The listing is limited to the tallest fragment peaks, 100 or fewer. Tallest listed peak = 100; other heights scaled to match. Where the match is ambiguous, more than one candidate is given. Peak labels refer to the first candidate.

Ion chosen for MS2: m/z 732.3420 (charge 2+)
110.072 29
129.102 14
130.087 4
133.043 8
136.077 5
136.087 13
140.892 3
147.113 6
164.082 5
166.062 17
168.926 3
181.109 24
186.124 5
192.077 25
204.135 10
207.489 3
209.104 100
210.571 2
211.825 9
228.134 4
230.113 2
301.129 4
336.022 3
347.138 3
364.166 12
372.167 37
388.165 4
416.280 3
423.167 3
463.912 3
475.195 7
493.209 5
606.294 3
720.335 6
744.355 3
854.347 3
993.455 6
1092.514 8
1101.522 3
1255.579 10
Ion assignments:
* 147.113 = y1 +K
* 204.135 = y2 +G
* 364.166 = y3 +C(+57.02)
* 493.209 = y4 +E
* 606.294 = y5 +I
* 720.335 = y6 +N
* 993.455 = y8 +C(+57.02)L
* 1092.514 = y9 +V
* 1255.579 = y10 +Y
* 209.104 = b2 +AH
* 372.167 = b3 +Y
* 744.355 = b6 +VC(+57.02)L
* 129.102 = y1-H2O
* 130.087 = y1-NH3
* 186.124 = y2-H2O
* 347.138 = y3-NH3
* 475.195 = y4-H2O
* 181.109 = a2
* 228.134 = int. LN
* 301.129 = int. HY
* 388.165 = int. C(+57.02)LN
* 423.167 = int. YVC(+57.02)
* 110.072 = Imm-H
* 133.043 = Imm-C(cam)
* 136.077 = Imm-Y
First choice: AHYVC(+57.02)LNIEC(+57.02)GK (prob. 0.99)
Elemental formula: C62H98N18O19S2
Theoretical neutral mass: 1462.6697 Da
Mass error: -0.2 ppm
Explained intensity: 77%
Backbone bonds with an ion: 9 of 11
From protein: Small ribosomal subunit protein bS6 (rpsF, Q0K9E5)
Species: Cupriavidus necator
Precursor neutral mass: 1462.669 Da

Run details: This sample is of Cupriavidus necator H16 origin. Sample conditions: strain: Re2058/pCB113 (derived from H16); material: promoter pull-down eluate from crude protein extract; medium: mineral salts medium with canola oil and urea; treatment: promoter DNA pull-down. Proteins were digested with trypsin. The data come from Q Exactive HF. The peak lists were processed by MaxQuant, which moves fragments of known charge to their 1+ m/z.